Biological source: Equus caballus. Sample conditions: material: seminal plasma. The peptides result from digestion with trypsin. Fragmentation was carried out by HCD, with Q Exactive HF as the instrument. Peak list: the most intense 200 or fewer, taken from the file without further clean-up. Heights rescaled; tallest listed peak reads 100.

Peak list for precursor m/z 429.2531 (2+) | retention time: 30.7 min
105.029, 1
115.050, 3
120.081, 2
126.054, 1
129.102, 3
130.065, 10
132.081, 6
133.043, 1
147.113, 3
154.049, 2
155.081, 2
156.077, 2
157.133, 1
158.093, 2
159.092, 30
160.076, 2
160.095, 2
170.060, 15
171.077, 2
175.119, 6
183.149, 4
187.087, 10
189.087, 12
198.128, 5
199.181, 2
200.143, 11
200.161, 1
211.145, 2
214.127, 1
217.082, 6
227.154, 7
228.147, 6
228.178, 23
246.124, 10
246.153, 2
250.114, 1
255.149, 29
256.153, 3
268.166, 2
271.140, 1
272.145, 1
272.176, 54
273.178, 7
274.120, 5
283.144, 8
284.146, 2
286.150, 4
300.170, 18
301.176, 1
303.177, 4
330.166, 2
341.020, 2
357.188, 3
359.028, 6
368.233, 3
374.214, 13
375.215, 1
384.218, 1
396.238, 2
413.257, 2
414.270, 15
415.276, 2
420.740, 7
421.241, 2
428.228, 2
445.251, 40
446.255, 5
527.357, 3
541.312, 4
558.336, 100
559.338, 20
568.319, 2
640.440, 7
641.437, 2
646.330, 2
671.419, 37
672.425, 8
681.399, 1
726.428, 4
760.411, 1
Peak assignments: 175.12 (y1 +R) | 246.15 (y2 +A) | 303.18 (y3 +G) | 374.21 (y4 +A) | 445.25 (y5 +A) | 558.34 (y6 +L) | 671.42 (y7 +L) | 300.17 (b2 +WL) | 413.26 (b3 +L) | 158.09 (y1-17) | 228.15 (y2-18) | 286.15 (y3-17) | 357.19 (y4-17) | 541.31 (y6-17) | 272.18 (a2) | 420.74 (precursor-17^2) | 271.14 (internal AAGA) | 159.09 (imm(W)) | 160.10 (imm(W) M+1) | 273.18 (a2 M+1) | 301.18 (b2 M+1) | 375.22 (y4 M+1) | 421.24 (precursor-17^2 M+1) | 446.26 (y5 M+1) | 559.34 (y6 M+1) | 672.43 (y7 M+1)
Match: WLLAAGAR
Assignment confidence: 99%
Mods: none
Molecular formula: C40H64N12O9
Monoisotopic mass: 856.4919 Da
Explained intensity: 59%
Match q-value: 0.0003
From protein: Tripeptidyl-peptidase 1 (TPP1, F6TJX5)
Position in protein: 123-130
Taxon: Equus caballus
Stretches of unproven order: none